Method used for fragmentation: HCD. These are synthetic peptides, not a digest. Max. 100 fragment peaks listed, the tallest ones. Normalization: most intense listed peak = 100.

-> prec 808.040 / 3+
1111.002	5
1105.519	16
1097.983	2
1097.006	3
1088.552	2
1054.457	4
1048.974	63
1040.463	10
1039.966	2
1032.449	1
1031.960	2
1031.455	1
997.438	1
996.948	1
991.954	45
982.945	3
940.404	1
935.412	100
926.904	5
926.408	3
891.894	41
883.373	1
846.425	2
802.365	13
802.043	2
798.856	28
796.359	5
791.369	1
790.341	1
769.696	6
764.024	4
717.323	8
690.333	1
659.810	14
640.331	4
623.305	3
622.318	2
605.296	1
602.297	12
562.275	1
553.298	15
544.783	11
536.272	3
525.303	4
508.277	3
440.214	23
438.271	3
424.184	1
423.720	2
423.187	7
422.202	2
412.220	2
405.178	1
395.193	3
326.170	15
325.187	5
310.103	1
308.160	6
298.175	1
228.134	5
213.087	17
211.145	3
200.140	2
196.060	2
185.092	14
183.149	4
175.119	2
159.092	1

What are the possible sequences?
DPLNLSWYDDDLERQNWSR
Probability: 0.99

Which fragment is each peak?
  935.412 y(14)++
  1048.974 y(16)++
  991.954 y(15)++
  891.894 y(13)++
  798.856 y(12)++
  440.214 b(4)
  213.087 b(2)
  1105.519 y(17)++
  326.170 b(3)
  553.298 b(5)
  659.810 y(10)++
  185.092 a(2)
  802.365 prec-NH3+++
  602.297 y(9)++
  544.783 y(8)++
  1040.463 y(16)-NH3++
  717.323 y(11)++
  423.187 b(4)-NH3
  308.160 b(3)-H2O
  769.696 y(18)+++
  325.187 int(PLN)
  228.134 int(LN)
  926.904 y(14)-NH3++
  640.331 b(6)
  525.303 a(5)
  183.149 int(PL-CO)
  926.408 y(14)-H2O++
  438.271 int(PLNL)
  1097.006 y(17)-NH3++
  623.305 b(6)-NH3
  536.272 b(5)-NH3
  211.145 int(PL)
  982.945 y(15)-H2O++
  1039.966 y(16)-H2O++
  622.318 b(6)-H2O
  175.119 y(1)
  200.140 int(LN-CO)
  412.220 a(4)
  1088.552 y(8)
  422.202 b(4)-H2O
  802.043 prec-H2O+++
  423.720 y(6)++
  846.425 y(6)
  883.373 y(13)-NH3++
  159.092 imm. W
  690.333 y(5)
  298.175 a(3)
  790.341 y(12)-NH3++
  562.275 y(4)